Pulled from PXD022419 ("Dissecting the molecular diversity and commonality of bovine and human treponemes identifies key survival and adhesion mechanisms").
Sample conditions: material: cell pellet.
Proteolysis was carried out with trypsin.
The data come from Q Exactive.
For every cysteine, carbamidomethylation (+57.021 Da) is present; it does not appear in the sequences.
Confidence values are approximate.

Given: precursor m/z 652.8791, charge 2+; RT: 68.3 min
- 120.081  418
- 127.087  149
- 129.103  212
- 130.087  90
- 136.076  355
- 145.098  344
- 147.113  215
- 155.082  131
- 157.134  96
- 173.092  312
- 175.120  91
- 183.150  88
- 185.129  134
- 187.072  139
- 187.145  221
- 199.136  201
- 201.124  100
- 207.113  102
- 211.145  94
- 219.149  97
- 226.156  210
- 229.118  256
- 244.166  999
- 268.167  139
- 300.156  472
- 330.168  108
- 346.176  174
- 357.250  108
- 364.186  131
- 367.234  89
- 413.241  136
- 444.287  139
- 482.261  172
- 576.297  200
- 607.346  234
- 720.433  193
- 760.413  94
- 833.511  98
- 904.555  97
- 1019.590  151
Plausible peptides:
#1 ATLDALLYSLPK (confidence 99%)
PTMs: none
Molecular formula: C61H101N13O18
Error: +3.7 ppm
Explained intensity: 76%
Bonds covered: 10 of 11
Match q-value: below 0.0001
Precursor neutral mass: 1303.744 Da
Order taken from the database: A1-T2
Peaks accounted for: y1-H2O at 129.103, y1-NH3 at 130.087, immonium Y at 136.076, a2 at 145.098, y1 at 147.113, b2-H2O at 155.082, int(AL-CO) at 157.134, b2 at 173.092, int(LP-CO) at 183.150, int(AL) at 185.129, int(DA) at 187.072, int(SL) at 201.124, int(LP) at 211.145, y2-H2O at 226.156, int(LD) at 229.118, y2 at 244.166, b3-H2O at 268.167, int(LDA) at 300.156, int(TLD) at 330.168, int(LYS-H2O) at 346.176, y3 at 357.250, int(LYS) at 364.186, int(LDAL) at 413.241, y4 at 444.287, y5 at 607.346, y6 at 720.433, y7 at 833.511, y8 at 904.555, y9 at 1019.590